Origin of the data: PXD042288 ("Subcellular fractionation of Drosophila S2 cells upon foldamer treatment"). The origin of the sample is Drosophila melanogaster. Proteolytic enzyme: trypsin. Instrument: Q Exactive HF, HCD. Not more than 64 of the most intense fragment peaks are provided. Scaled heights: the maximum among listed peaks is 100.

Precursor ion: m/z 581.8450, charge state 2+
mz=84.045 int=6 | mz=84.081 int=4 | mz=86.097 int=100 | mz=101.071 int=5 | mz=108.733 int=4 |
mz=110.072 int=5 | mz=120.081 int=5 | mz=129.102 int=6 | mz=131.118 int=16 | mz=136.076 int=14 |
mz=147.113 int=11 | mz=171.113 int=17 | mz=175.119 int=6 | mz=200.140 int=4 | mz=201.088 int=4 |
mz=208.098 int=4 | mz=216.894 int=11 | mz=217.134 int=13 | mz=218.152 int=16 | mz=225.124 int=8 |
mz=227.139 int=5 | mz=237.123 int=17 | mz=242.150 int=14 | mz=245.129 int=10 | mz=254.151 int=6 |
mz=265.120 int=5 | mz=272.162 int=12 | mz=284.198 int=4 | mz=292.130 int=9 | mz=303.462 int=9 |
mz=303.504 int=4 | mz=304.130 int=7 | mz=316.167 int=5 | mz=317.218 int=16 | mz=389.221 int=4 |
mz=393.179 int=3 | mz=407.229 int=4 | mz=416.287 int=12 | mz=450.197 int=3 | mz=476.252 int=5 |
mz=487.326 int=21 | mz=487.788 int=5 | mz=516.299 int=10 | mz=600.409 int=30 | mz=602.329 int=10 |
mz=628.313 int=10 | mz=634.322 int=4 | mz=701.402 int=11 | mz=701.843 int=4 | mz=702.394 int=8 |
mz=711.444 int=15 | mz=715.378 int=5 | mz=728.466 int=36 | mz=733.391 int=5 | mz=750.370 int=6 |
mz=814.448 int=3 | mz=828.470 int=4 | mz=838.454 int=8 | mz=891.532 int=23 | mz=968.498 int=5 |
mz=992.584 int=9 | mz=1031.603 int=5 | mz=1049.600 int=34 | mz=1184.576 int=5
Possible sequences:
  IGTYQIAVVAK | 99%
Chemical formula: C54H91N13O15
Calculated mass: 1161.6758 Da
Explained intensity: 69%
Bonds covered: 10 of 10
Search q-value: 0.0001
Protein match: Methylthioribose-1-phosphate isomerase (CG11334, Q9V9X4)
Taxon: Drosophila melanogaster
Observed mass: 1161.675 Da
Order not fixed by the main ion series: none
Matched peaks: 84.045 imm Q-NH3; 84.081 imm K-NH3; 86.097 imm L/I; 101.071 imm Q; 129.102 y1-H2O; 136.076 imm Y; 147.113 y1; 171.113 b2; 200.140 y2-H2O; 218.152 y2; 237.123 int(TY-CO); 242.150 int(QI); 254.151 b3-H2O; 265.120 int(TY); 272.162 b3; 284.198 int(IAV); 292.130 int(YQ); 317.218 y3; 393.179 int(TYQ); 416.287 y4; 450.197 int(GTYQ); 476.252 int(YQIA); 487.326 y5; 487.788 y9-H2O++; 516.299 y10-H2O++; 600.409 y6; 711.444 y7-NH3; 728.466 y7; 828.470 b8-H2O; 891.532 y8; 992.584 y9; 1049.600 y10